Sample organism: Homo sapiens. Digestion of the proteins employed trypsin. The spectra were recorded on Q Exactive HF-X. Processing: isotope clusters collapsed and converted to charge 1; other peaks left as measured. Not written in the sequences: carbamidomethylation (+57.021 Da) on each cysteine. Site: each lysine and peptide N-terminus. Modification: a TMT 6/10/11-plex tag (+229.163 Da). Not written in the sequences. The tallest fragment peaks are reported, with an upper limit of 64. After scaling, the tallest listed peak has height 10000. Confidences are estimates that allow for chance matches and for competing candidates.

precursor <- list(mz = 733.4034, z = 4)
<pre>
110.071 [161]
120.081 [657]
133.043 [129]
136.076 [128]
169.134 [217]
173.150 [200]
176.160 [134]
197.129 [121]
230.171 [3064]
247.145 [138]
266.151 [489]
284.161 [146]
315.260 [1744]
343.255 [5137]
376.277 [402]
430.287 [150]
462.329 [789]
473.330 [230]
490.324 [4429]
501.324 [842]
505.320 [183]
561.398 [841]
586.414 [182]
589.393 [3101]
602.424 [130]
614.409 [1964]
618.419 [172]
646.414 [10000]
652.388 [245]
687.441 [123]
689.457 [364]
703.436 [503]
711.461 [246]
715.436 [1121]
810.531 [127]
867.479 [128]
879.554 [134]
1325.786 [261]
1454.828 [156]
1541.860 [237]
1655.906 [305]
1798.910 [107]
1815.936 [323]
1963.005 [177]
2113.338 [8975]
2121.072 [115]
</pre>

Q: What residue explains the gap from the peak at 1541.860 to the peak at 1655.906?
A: The residue mass of asparagine (N) is 114.043, which matches the gap of 114.046.

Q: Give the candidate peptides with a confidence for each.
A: {"LSAIPVSAFCNSETKSQFEK": "very strong, 99%"}

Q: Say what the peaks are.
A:
120.08 → F immonium
133.04 → C(cam) immonium
230.17 → tag ion
266.15 → int. PVS-H2O
284.16 → int. PVS
315.26 → a1
343.26 → b1
376.28 → y1
430.29 → b2
473.33 → a3
501.32 → b3
505.32 → y2
586.41 → a4
614.41 → b4
652.39 → y3
711.46 → b5
810.53 → b6
867.48 → y5
879.55 → b7-H2O
1325.79 → y7
1454.83 → y8
1541.86 → y9
1655.91 → y10
1798.91 → y11-NH3
1815.94 → y11
1963.01 → y12
2121.07 → y14

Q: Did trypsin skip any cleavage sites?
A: 1; cleavage was missed after K15.

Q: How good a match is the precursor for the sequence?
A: Calculated m/z 733.4030 implies an error of +0.6 ppm.

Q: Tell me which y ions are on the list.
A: y1, y2, y3, y5, y7, y8, y9, y10, y11, y12 and y14.